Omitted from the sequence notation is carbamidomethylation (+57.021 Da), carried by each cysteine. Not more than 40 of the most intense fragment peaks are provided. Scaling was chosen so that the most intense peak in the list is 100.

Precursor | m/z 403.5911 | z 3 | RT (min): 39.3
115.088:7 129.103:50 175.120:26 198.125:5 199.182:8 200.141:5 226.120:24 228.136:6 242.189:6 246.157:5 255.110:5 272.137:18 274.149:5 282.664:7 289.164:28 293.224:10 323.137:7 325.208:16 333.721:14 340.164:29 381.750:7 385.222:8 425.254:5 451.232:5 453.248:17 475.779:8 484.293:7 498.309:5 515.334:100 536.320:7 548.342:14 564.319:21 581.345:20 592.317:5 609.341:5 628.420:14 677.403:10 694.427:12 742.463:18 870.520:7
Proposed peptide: LKPQNLLINR [0.99]
Modifications: none
Calculated mass: 1207.7401 Da
Matched intensity: 72%
Neutral mass: 1207.751 Da
Stretches of unproven order: none
Peak assignments:
515.334 → y4
340.164 → int. PQN
289.164 → y2
175.120 → y1
226.120 → int. PQ
564.319 → b5-17
581.345 → b5
272.137 → y2-17
742.463 → y6
453.248 → int. PQNL
548.342 → y9(2+)
628.420 → y5
694.427 → b6
677.403 → b6-17
385.222 → y3-17
475.779 → y8-17(2+)
870.520 → y7
282.664 → b5-17(2+)
484.293 → y8(2+)
242.189 → b2
228.136 → int. NL
498.309 → y4-17
198.125 → int. PQ-28
200.141 → int. NL-28

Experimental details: Sample source (organism): Homo sapiens. Fragmented by HCD.